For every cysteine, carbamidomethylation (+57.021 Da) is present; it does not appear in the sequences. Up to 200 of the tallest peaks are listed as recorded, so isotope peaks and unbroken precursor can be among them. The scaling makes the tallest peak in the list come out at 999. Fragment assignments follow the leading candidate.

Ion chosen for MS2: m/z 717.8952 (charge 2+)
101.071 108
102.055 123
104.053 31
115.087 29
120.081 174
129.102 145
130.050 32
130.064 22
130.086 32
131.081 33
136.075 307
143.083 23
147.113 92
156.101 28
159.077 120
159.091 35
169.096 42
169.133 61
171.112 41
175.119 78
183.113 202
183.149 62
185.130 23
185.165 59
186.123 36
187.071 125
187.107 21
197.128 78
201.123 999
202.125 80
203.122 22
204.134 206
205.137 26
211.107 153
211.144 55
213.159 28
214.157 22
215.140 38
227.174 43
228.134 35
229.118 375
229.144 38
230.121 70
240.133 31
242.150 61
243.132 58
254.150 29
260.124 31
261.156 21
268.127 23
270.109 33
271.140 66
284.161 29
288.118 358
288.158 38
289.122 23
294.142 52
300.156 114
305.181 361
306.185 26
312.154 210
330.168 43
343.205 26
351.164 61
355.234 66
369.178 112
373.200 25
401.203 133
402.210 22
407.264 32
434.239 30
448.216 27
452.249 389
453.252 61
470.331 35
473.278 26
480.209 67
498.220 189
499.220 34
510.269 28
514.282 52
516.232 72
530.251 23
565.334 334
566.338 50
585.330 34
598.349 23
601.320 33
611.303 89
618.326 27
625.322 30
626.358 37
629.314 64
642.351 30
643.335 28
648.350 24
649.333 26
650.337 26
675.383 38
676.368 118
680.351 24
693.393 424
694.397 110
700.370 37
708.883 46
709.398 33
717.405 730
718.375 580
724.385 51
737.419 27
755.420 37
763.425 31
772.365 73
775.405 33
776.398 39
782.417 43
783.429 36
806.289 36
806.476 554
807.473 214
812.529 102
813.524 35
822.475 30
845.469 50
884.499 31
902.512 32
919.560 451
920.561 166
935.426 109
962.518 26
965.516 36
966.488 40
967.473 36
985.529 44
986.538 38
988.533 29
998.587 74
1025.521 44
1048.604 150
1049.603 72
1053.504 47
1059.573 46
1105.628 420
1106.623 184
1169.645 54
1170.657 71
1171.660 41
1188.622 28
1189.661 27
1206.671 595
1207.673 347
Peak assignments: immonium Q 101.071; a1 102.055; immonium F 120.081; y1-H2O 129.102; y1-NH3 130.086; int. TG-CO 131.081; y1 147.113; int. TG 159.077; y2-H2O 186.123; int. GE 187.071; y2-NH3 187.107; a2 201.123; a2 iso1 202.125; y2 204.134; y2 iso1 205.137; b2-H2O 211.107; int. EL-CO 215.140; int. LL 227.174; b2 229.118; b2 iso1 230.121; int. LQ 242.150; int. EL 243.132; int. TGE-H2O 270.109; int. TGE 288.118; y3-NH3 288.158; int. TGE iso1 289.122; int. GEL 300.156; y3 305.181; y3 iso1 306.185; b3-H2O 312.154; b3 330.168; int. LLQ 355.234; b4-H2O 369.178; int. TGEL 401.203; int. TGEL iso1 402.210; y4-H2O 434.239; y4 452.249; y4 iso1 453.252; b5-H2O 498.220; b5-H2O iso1 499.220; b5 516.232; y5 565.334; y5 iso1 566.338; a6 601.320; b6-H2O 611.303; b6 629.314; y6-H2O 675.383; y6-NH3 676.368; y6 693.393; y6 iso1 694.397; p-H2O²⁺ 708.883; b7-H2O 724.385; y7 806.476; y7 iso1 807.473; y8 919.560; y8 iso1 920.561; y9 1048.604; y9 iso1 1049.603; y10 1105.628; y10 iso1 1106.623; y11 1206.671; y11 iso1 1207.673
Candidate sequences:
1. EVTGELLQLFTGK 99%
Elemental formula: C65H107N15O21
Calculated monoisotopic mass: 1433.7766 Da
Precursor mass error: -0.5 ppm
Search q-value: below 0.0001
Measured neutral mass: 1433.776 Da

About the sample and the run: Digestion was done with trypsin. Instrument and fragmentation method: Orbitrap Exploris 480, HCD.